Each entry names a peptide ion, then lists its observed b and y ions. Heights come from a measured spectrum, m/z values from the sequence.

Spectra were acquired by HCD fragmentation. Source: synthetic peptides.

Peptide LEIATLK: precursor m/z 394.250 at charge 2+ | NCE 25
m/z 147.113, I 6, ann y1
m/z 243.134, I 52, ann b2
m/z 260.197, I 8, ann y2
m/z 273.186, I 1, ann y5(2+)
m/z 356.218, I 2, ann b3
m/z 361.245, I 11, ann y3
m/z 432.282, I 22, ann y4
m/z 528.303, I 1, ann b5
m/z 545.366, I 100, ann y5
m/z 674.408, I 44, ann y6

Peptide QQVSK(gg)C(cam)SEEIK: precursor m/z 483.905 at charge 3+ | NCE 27
m/z 147.113, I 36, ann y1
m/z 257.124, I 13, ann b2
m/z 260.197, I 48, ann y2
m/z 303.161, I 3, ann y5(2+)
m/z 343.185, I 6, ann b5(2+)
m/z 356.193, I 6, ann b3
m/z 383.176, I 18, ann y6(2+)
m/z 389.239, I 15, ann y3
m/z 423.200, I 2, ann b6(2+)
m/z 443.225, I 6, ann b4
m/z 466.716, I 1, ann b7(2+)
m/z 504.245, I 47, ann y7(2+)
m/z 518.282, I 30, ann y4
m/z 547.761, I 96, ann y8(2+)
m/z 597.295, I 43, ann y9(2+)
m/z 605.314, I 99, ann y5
m/z 652.301, I 6, ann b10(2+)
m/z 661.324, I 2, ann y10(2+)
m/z 685.363, I 3, ann b5
m/z 765.345, I 100, ann y6
m/z 1007.483, I 3, ann y7
m/z 1094.515, I 5, ann y8

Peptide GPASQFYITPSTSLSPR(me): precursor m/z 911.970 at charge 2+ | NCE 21
m/z 286.187, I 5, ann y2
m/z 373.219, I 4, ann y3
m/z 441.209, I 11, ann b5
m/z 486.303, I 3, ann y4
m/z 588.278, I 17, ann b6
m/z 751.341, I 17, ann b7
m/z 799.415, I 3, ann y14(2+)
m/z 858.468, I 100, ann y8
m/z 864.425, I 55, ann b8
m/z 883.460, I 4, ann y16(2+)
m/z 959.516, I 87, ann y9
m/z 965.473, I 53, ann b9
m/z 1072.600, I 41, ann y10
m/z 1235.663, I 40, ann y11
m/z 1382.731, I 26, ann y12
m/z 1450.721, I 4, ann b14
m/z 1510.790, I 3, ann y13

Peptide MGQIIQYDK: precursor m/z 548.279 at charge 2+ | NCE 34
m/z 147.113, I 29, ann y1
m/z 189.069, I 30, ann b2
m/z 262.140, I 41, ann y2
m/z 317.128, I 99, ann b3
m/z 333.676, I 3, ann y5(2+)
m/z 425.203, I 92, ann y3
m/z 430.212, I 14, ann b4
m/z 543.296, I 2, ann b5
m/z 553.262, I 66, ann y4
m/z 666.346, I 100, ann y5
m/z 779.430, I 62, ann y6
m/z 907.488, I 9, ann y7
m/z 964.510, I 66, ann y8

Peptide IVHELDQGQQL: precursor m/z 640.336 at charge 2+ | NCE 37
m/z 132.102, I 20, ann y1
m/z 213.160, I 4, ann b2
m/z 260.160, I 19, ann y2
m/z 350.219, I 82, ann b3
m/z 418.219, I 7, ann b7(2+)
m/z 446.730, I 11, ann b8(2+)
m/z 479.261, I 100, ann b4
m/z 592.345, I 44, ann b5
m/z 707.372, I 67, ann b6
m/z 835.431, I 35, ann b7
m/z 892.452, I 36, ann b8
m/z 1020.511, I 14, ann b9

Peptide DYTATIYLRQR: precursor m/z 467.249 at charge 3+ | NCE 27
m/z 175.119, I 4, ann y1
m/z 279.098, I 6, ann b2
m/z 368.217, I 2, ann y5(2+)
m/z 380.145, I 2, ann b3
m/z 424.759, I 2, ann y6(2+)
m/z 475.283, I 14, ann y7(2+)
m/z 510.801, I 30, ann y8(2+)
m/z 561.325, I 100, ann y9(2+)
m/z 642.857, I 2, ann y10(2+)

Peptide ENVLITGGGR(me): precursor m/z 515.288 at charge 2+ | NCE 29
m/z 189.135, I 3, ann y1
m/z 244.093, I 43, ann b2
m/z 303.178, I 4, ann y3
m/z 343.161, I 41, ann b3
m/z 360.199, I 26, ann y4
m/z 456.245, I 14, ann b4
m/z 461.247, I 100, ann y5
m/z 569.329, I 3, ann b5
m/z 574.331, I 91, ann y6
m/z 687.415, I 72, ann y7
m/z 786.483, I 18, ann y8

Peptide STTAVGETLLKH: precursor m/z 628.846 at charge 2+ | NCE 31
m/z 156.077, I 100, ann y1
m/z 189.087, I 6, ann b2
m/z 284.172, I 8, ann y2
m/z 290.135, I 4, ann b3
m/z 361.172, I 17, ann b4
m/z 397.256, I 3, ann y3
m/z 399.229, I 2, ann y7(2+)
m/z 448.764, I 5, ann y8(2+)
m/z 460.240, I 4, ann b5
m/z 484.282, I 4, ann y9(2+)
m/z 510.340, I 2, ann y4
m/z 534.806, I 16, ann y10(2+)
m/z 585.330, I 4, ann y11(2+)
m/z 611.388, I 4, ann y5
m/z 740.430, I 3, ann y6
m/z 797.452, I 37, ann y7
m/z 896.520, I 15, ann y8
m/z 967.557, I 8, ann y9
m/z 1068.605, I 7, ann y10

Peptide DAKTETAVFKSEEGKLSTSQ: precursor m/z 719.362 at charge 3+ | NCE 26
m/z 147.076, I 48, ann y1
m/z 187.071, I 5, ann b2
m/z 234.108, I 34, ann y2
m/z 315.166, I 15, ann b3
m/z 335.156, I 8, ann y3
m/z 408.709, I 2, ann b8(2+)
m/z 416.214, I 18, ann b4
m/z 422.188, I 9, ann y4
m/z 535.272, I 6, ann y5
m/z 545.257, I 10, ann b5
m/z 589.806, I 10, ann b11(2+)
m/z 597.304, I 24, ann y11(2+)
m/z 646.304, I 8, ann b6
m/z 654.328, I 13, ann b12(2+)
m/z 663.367, I 5, ann y6
m/z 670.838, I 21, ann y12(2+)
m/z 717.341, I 16, ann b7
m/z 720.389, I 34, ann y7
m/z 747.360, I 4, ann b14(2+)
m/z 755.891, I 14, ann y14(2+)
m/z 806.415, I 26, ann y15(2+)
m/z 811.407, I 8, ann b15(2+)
m/z 816.410, I 31, ann b8
m/z 849.431, I 23, ann y8
m/z 867.949, I 11, ann b16(2+)
m/z 870.936, I 32, ann y16(2+)
m/z 911.465, I 9, ann b17(2+)
m/z 921.460, I 100, ann y17(2+)
m/z 961.989, I 9, ann b18(2+)
m/z 963.478, I 20, ann b9
m/z 978.474, I 12, ann y9
m/z 985.507, I 12, ann y18(2+)
m/z 1005.505, I 15, ann b19(2+)
m/z 1065.506, I 45, ann y10
m/z 1091.573, I 4, ann b10
m/z 1193.601, I 6, ann y11

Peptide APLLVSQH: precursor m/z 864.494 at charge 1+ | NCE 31
m/z 156.077, I 99, ann y1
m/z 169.097, I 10, ann b2
m/z 282.181, I 49, ann b3
m/z 284.135, I 13, ann y2
m/z 371.167, I 100, ann y3
m/z 395.265, I 60, ann b4
m/z 470.236, I 33, ann y4
m/z 494.334, I 41, ann b5
m/z 581.366, I 12, ann b6
m/z 583.320, I 23, ann y5
m/z 696.404, I 5, ann y6
m/z 709.424, I 22, ann b7
m/z 793.457, I 8, ann y7